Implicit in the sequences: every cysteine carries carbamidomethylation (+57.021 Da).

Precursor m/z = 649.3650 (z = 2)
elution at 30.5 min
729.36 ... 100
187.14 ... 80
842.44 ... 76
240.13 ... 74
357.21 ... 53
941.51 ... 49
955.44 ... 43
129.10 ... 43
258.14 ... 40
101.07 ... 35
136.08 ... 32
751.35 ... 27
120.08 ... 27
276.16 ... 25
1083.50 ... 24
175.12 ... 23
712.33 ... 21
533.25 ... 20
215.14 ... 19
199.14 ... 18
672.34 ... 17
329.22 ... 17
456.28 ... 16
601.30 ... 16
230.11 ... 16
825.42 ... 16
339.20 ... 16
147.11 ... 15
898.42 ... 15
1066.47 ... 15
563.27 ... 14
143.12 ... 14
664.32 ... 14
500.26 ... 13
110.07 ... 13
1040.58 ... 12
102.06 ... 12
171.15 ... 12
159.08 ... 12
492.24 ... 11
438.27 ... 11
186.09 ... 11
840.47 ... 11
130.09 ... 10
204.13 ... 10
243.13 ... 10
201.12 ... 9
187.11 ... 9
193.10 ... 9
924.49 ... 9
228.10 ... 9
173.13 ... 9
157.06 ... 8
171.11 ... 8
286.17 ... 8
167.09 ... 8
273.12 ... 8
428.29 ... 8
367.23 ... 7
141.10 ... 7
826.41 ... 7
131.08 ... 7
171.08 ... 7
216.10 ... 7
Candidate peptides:
- ASVVVIGATNRPN: secure, 99%
Mods: none; Chemical formula: C55H96N18O18; Monoisotopic mass: 1296.7150 Da; Share of listed intensity explained: 51%; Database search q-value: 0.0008; Organism: Phaeodactylum tricornutum; Precursor neutral mass: 1296.715 Da; Termini: one end was not made by the enzyme; Residues the ladder does not order: A1-S2, N10-R11, P12-N13
Identified fragments:
131.08 → a2
143.12 → int. IG-CO
159.08 → b2
171.11 → int. IG
171.15 → int. VV-CO
187.11 → int. SV
199.14 → int. VV
216.10 → int. TN
230.11 → y2
240.13 → b3-H2O
258.14 → b3
286.17 → int. SVV
329.22 → a4
339.20 → b4-H2O
357.21 → b4
438.27 → b5-H2O
456.28 → b5
500.26 → y4
601.30 → y5
672.34 → y6
712.33 → y7-NH3
729.36 → y7
825.42 → y8-NH3
842.44 → y8
924.49 → y9-NH3
941.51 → y9
1040.58 → y10

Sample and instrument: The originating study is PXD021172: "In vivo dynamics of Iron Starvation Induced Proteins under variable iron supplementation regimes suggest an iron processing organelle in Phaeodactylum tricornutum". Sample species: Phaeodactylum tricornutum. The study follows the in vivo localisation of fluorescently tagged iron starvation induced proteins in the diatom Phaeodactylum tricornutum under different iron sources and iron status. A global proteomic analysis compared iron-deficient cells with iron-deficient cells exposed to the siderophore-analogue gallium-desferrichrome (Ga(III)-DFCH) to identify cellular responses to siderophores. Recorded for this sample: material: cells. Cleavage enzyme: trypsin. Spectra were acquired on Q Exactive Plus.